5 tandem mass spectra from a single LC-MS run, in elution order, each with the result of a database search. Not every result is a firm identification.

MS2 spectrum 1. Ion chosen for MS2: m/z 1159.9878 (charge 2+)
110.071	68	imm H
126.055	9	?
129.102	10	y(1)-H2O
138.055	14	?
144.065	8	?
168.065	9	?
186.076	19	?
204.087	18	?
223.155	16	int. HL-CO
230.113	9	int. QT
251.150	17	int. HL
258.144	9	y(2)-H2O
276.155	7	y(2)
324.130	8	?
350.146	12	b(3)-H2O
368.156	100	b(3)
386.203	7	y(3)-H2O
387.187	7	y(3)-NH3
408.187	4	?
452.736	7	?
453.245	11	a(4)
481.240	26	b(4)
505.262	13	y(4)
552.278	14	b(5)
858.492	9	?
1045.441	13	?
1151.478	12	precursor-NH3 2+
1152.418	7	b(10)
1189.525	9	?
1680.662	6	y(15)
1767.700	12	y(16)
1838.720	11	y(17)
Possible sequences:
1. TEHLASC[Carbamidomethyl]SEDSTTSSAQTQEK with a sodium ion in place of a proton (+21.982 Da) (unlocalised): 0.40

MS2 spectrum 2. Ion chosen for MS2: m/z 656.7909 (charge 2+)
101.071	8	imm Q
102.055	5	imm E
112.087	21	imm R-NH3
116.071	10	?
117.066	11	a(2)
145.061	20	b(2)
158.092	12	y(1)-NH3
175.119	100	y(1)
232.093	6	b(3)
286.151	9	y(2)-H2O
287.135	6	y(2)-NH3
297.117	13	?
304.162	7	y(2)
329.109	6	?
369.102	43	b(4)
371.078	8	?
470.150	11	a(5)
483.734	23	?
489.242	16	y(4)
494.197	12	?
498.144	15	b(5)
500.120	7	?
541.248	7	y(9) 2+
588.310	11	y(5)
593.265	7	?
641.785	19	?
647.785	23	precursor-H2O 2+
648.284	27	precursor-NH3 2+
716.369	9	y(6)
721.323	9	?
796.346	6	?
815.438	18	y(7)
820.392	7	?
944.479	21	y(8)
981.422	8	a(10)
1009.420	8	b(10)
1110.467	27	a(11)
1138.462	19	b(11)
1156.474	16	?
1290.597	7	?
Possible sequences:
1. SGSDEVQVGQER with a sodium ion in place of a proton (+21.982 Da) (unlocalised): 0.90

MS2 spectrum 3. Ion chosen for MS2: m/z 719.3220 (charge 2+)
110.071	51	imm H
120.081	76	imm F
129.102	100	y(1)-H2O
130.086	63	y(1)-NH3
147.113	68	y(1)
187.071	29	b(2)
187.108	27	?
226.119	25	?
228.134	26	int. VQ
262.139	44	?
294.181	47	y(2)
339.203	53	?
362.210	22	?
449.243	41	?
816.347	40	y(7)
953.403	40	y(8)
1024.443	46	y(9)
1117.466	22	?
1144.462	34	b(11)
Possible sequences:
1. ADVQAHGEGQEFK with a sodium ion in place of a proton (+21.982 Da) (unlocalised): 0.90

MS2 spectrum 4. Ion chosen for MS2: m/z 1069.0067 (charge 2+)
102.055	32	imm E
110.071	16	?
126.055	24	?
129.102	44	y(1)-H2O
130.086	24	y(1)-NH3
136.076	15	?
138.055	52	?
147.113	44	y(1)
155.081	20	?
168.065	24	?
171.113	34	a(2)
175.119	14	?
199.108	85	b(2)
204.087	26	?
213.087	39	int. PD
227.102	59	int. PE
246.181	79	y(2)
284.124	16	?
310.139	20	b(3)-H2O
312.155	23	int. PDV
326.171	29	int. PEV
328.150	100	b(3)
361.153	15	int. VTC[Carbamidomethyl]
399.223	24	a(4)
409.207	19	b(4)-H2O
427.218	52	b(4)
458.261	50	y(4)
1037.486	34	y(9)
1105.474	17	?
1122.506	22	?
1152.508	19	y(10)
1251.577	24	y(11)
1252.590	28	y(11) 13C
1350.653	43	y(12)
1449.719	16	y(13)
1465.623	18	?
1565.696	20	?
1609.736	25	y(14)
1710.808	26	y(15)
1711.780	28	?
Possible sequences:
1. TPEVTC[Carbamidomethyl]VVVDVSQENPDVK, carrying a sodium ion in place of a proton (+21.982 Da) at an undetermined site: 0.90

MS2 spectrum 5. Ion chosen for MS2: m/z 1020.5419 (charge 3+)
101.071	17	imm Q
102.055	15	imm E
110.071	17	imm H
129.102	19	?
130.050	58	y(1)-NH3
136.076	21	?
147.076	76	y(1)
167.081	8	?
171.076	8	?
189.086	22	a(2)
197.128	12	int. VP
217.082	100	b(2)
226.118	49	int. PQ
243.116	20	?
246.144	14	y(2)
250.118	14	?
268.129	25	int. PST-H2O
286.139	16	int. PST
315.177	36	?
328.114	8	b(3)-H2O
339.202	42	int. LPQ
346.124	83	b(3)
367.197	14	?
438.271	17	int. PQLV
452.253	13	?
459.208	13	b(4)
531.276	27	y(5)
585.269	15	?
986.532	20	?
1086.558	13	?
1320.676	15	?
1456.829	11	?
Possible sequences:
1. TDELPQLVTLPHPNLHGPEILDVPSTVQ: 0.60

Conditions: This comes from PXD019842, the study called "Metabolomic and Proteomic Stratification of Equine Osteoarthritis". This sample is of Equus caballus origin. The sample: material: synovial fluid; extract: ProteoMiner depleted. The proteins had been digested by trypsin. The peptides were measured on Q Exactive.